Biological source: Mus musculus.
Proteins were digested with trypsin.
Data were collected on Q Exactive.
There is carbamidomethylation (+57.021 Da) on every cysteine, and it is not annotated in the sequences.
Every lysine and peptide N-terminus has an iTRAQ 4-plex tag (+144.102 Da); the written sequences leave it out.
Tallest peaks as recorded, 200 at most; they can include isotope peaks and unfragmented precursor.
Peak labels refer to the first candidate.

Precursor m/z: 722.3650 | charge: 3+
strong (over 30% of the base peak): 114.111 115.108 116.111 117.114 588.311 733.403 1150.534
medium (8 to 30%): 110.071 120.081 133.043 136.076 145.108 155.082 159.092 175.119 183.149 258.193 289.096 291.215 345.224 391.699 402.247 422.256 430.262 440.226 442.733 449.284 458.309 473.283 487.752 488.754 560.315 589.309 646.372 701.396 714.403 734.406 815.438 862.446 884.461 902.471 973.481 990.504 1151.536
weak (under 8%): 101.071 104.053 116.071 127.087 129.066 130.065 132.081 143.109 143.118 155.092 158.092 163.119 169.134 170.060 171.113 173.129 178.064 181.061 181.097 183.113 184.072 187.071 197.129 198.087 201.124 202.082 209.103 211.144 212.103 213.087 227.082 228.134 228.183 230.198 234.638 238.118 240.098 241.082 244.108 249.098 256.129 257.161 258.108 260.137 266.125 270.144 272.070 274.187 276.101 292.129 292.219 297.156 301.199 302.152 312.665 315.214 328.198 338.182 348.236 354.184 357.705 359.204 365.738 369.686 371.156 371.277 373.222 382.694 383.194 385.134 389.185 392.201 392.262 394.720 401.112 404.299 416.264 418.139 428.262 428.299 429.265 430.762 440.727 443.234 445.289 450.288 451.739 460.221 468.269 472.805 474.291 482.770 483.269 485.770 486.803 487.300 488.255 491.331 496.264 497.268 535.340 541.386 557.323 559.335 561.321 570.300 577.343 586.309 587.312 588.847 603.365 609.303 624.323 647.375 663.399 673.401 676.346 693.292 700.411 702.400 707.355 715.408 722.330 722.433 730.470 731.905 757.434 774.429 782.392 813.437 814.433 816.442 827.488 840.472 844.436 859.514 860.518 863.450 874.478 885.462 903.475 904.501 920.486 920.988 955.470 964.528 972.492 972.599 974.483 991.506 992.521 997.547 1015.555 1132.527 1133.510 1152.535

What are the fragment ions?
* 175.119 = y1 +R
* 274.187 = y2 +V
* 458.309 = y4 +LA
* 646.372 = y6 +GM
* 733.403 = y7 +S
* 862.446 = y8 +E
* 990.504 = y9 +Q
* 1150.534 = y10 +C
* 258.193 = b1 +I
* 345.224 = b2 +S
* 402.247 = b3 +G
* 473.283 = b4 +A
* 588.311 = b5 +D
* 701.396 = b6 +I
* 815.438 = b7 +N
* 902.471 = b8 +S
* 1015.555 = b9 +I
* 158.092 = y1-NH3
* 257.161 = y2-NH3
* 328.198 = y3-NH3
* 844.436 = y8-H2O
* 972.492 = y9-H2O
* 973.481 = y9-NH3
* 1132.527 = y10-H2O
* 1133.510 = y10-NH3
* 570.300 = b5-H2O
* 884.461 = b8-H2O
* 997.547 = b9-H2O
* 230.198 = a1
* 445.289 = a4
* 560.315 = a5
* 673.401 = a6
* 874.478 = a8
* 129.066 = internal-GA
* 143.118 = internal-AV-CO
* 171.113 = internal-AV
* 173.129 = internal-SI-CO
* 183.113 = internal-SI-H2O
* 184.072 = internal-NS-H2O
* 187.071 = internal-AD
* 201.124 = internal-SI
* 202.082 = internal-NS
* 228.134 = internal-IN
* 240.098 = internal-QE-H2O
* 258.108 = internal-QE
* 276.101 = internal-SGM
* 289.096 = internal-CQ
* 302.152 = internal-GML
* 389.185 = internal-SGML
* 418.139 = internal-CQE
* 101.071 = imm(Q)
* 104.053 = imm(M)
* 133.043 = imm(C(cam))
* 145.108 = tag ion
* 114.111 = reporter
* 115.108 = reporter
* 116.111 = reporter
* 117.114 = reporter
* 474.291 = b4 isotope
* 561.321 = a5 isotope
* 589.309 = b5 isotope
* 647.375 = y6 isotope
* 702.400 = b6 isotope
* 734.406 = y7 isotope
* 816.442 = b7 isotope
* 863.450 = y8 isotope
* 885.462 = b8-H2O isotope
* 903.475 = b8 isotope
* 974.483 = y9-NH3 isotope
* 991.506 = y9 isotope
* 1151.536 = y10 isotope
* 1152.535 = y10 2nd isotope

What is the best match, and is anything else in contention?
1. ISGADINSICQESGMLAVR (confident, 99%)

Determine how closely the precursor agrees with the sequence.
A theoretical m/z of 722.3652 puts the error at -0.3 ppm.

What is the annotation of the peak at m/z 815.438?
Ion b7 is the peak at m/z 815.438: the first 7 residues (ISGADIN), charge 1+.